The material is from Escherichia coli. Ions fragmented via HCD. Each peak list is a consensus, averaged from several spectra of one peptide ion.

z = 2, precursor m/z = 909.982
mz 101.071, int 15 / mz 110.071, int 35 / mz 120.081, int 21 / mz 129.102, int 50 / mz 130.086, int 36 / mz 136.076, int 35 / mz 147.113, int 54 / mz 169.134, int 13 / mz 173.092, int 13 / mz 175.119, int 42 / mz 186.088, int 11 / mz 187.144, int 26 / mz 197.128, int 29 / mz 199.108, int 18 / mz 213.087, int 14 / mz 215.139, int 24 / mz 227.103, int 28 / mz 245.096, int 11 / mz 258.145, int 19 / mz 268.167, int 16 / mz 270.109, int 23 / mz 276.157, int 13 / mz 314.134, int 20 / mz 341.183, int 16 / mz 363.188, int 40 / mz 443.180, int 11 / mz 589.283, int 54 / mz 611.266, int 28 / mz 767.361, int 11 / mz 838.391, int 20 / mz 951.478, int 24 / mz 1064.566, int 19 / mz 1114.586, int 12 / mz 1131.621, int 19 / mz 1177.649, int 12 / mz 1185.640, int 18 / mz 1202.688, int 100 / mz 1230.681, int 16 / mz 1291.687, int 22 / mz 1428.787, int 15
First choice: ITANQNLIIAGVPESEK + a sodium ion in place of a proton (+21.982 Da) (site open), 0.99
Assigned peaks:
147.11: y1
129.10: y1-H2O
363.19: y3
130.09: y1-NH3
197.13: b2-H2O
611.27: y5
187.14: a2
215.14: b2
951.48: y9
1291.69: y12
838.39: y8
1064.57: y10
258.15: y2-H2O
268.17: b3-H2O
101.07: Q immonium
276.16: y2
1177.65: y11
767.36: y7